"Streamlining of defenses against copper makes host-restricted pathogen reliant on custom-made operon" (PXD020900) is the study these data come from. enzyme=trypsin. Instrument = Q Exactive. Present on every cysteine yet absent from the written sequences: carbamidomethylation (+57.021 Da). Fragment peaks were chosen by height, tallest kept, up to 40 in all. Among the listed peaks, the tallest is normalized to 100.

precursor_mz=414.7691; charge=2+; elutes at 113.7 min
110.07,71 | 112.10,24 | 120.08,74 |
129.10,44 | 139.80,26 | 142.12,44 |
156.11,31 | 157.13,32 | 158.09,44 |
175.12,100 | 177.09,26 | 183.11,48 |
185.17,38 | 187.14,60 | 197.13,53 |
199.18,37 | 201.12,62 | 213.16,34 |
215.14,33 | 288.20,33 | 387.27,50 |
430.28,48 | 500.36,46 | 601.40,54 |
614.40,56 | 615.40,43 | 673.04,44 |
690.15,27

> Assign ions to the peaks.
y1 175.12, y2 288.20, y4 430.28, y6 614.40, b2 215.14, y1-NH3 158.09, b2-H2O 197.13, a2 187.14

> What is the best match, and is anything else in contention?
- LTALAALR, 98%

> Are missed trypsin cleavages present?
Missed sites: 0.